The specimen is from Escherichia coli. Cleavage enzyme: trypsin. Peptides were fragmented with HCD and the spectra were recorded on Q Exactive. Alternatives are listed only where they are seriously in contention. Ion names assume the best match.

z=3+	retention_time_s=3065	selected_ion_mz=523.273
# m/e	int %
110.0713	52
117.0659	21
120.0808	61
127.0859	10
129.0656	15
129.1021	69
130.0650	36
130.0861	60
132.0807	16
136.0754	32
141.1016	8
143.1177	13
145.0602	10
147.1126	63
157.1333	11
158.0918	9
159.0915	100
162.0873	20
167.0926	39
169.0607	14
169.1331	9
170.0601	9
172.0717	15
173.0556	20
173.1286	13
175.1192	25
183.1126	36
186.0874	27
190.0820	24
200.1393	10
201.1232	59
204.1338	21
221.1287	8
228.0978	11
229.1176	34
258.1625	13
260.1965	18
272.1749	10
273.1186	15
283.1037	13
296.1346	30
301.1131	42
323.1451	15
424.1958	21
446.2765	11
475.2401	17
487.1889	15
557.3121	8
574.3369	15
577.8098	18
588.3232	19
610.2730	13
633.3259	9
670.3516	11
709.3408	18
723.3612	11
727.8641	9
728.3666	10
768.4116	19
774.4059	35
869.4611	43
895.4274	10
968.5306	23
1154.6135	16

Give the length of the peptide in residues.
Peptide length = 12 residues.

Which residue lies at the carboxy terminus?
Lysine, K.

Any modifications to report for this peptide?
Yes. To report: carbamidomethylation on H8.

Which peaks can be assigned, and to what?
110.07 is immonium H, 129.10 is y1-H2O+, 130.09 is y1-NH3+, 147.11 is y1+, 159.09 is immonium W, 201.12 is a2+, 229.12 is b2+, 260.20 is y2+, 301.11 is internal DGQ, 424.20 is internal TH[Carbamidomethyl]Q, 446.28 is y3+, 557.31 is y4-NH3+, 574.34 is y4+, 577.81 is y8++, 610.27 is internal TH[Carbamidomethyl]QW, 633.33 is y9-NH3++, 670.35 is y10++, 727.86 is y11++, 728.37 is y11++ isotope, 768.41 is y5+, 869.46 is y6+, 968.53 is y7+, 1154.61 is y8+

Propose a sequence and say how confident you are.
1) IDGQWVTH[Carbamidomethyl]QWLK (confidence 90%)

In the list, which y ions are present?
y1, y2, y3, y4, y5, y6, y7, y8, y10 and y11.